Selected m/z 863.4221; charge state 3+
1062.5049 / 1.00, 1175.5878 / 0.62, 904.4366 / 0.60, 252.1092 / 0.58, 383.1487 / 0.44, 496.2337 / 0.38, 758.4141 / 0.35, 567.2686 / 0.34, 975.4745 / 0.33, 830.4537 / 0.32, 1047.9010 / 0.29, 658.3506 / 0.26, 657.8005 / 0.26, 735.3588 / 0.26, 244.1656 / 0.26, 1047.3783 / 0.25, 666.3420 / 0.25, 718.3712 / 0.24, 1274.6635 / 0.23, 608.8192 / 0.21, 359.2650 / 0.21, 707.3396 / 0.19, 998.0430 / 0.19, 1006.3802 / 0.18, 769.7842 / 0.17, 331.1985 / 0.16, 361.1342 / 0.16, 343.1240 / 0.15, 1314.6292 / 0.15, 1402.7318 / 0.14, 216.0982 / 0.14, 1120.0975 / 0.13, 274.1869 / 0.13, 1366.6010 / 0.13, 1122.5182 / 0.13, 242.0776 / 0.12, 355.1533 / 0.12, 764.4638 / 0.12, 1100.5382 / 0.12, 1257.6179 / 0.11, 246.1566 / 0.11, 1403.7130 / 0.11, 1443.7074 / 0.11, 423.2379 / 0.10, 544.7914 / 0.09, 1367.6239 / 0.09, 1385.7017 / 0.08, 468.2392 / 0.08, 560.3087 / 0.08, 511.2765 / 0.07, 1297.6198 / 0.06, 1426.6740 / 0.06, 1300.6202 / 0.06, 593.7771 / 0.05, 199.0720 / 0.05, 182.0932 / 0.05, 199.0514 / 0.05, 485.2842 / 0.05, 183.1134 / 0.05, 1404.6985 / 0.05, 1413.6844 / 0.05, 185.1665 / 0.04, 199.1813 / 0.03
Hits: {"GGHMIAVS(ph)PQKQVISAGEGTTQSPK": "very likely, 95%"}
Formula: C106H179N32O39PS | Mass error: -0.8 ppm | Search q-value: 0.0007 | Protein match: YEATS domain-containing protein 2 (Yeats2, Q3TUF7) | Position in protein: 618-642 | Species: Mus musculus
What each peak is:
1062.5049 / 1.00 y11, 1175.5878 / 0.62 y12, 904.4366 / 0.60 y9, 252.1092 / 0.58 b3, 383.1487 / 0.44 b4, 496.2337 / 0.38 b5, 758.4141 / 0.35 b15-H3PO4^2, 567.2686 / 0.34 b6, 975.4745 / 0.33 y10, 830.4537 / 0.32 ?, 1047.9010 / 0.29 ?, 658.3506 / 0.26 b13-H3PO4^2, 657.8005 / 0.26 b12^2, 735.3588 / 0.26 b8-H3PO4, 244.1656 / 0.26 y2, 1047.3783 / 0.25 ?, 666.3420 / 0.25 b7, 718.3712 / 0.24 y7, 1274.6635 / 0.23 y13, 608.8192 / 0.21 b12-H3PO4^2, 359.2650 / 0.21 ?, 707.3396 / 0.19 b13^2, 998.0430 / 0.19 y20-H3PO4^2, 1006.3802 / 0.18 ?, 769.7842 / 0.17 ?, 331.1985 / 0.16 y3, 361.1342 / 0.16 ?, 343.1240 / 0.15 ?, 1314.6292 / 0.15 ?, 1402.7318 / 0.14 y14, 216.0982 / 0.14 int(QS), 1120.0975 / 0.13 y22-H3PO4^2, 274.1869 / 0.13 ?, 1366.6010 / 0.13 ?, 1122.5182 / 0.13 ?, 242.0776 / 0.12 ?, 355.1533 / 0.12 a4, 764.4638 / 0.12 ?, 1100.5382 / 0.12 ?, 1257.6179 / 0.11 y13-NH3, 246.1566 / 0.11 ?, 1403.7130 / 0.11 ?, 1443.7074 / 0.11 ?, 423.2379 / 0.10 ?, 544.7914 / 0.09 b11-H3PO4^2, 1367.6239 / 0.09 ?, 1385.7017 / 0.08 y14-NH3, 468.2392 / 0.08 a5, 560.3087 / 0.08 y5, 511.2765 / 0.07 ?, 1297.6198 / 0.06 ?, 1426.6740 / 0.06 ?, 1300.6202 / 0.06 ?, 593.7771 / 0.05 b11^2, 199.0720 / 0.05 ?, 182.0932 / 0.05 ?, 199.0514 / 0.05 ?, 485.2842 / 0.05 ?, 183.1134 / 0.05 ?, 1404.6985 / 0.05 ?, 1413.6844 / 0.05 b13, 185.1665 / 0.04 ?, 199.1813 / 0.03 ?

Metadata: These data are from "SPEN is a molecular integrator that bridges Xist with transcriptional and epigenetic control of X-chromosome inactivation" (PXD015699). The origin of the sample is Mus musculus. Digested with trypsin. Run on Q Exactive HF-X, fragmented with HCD.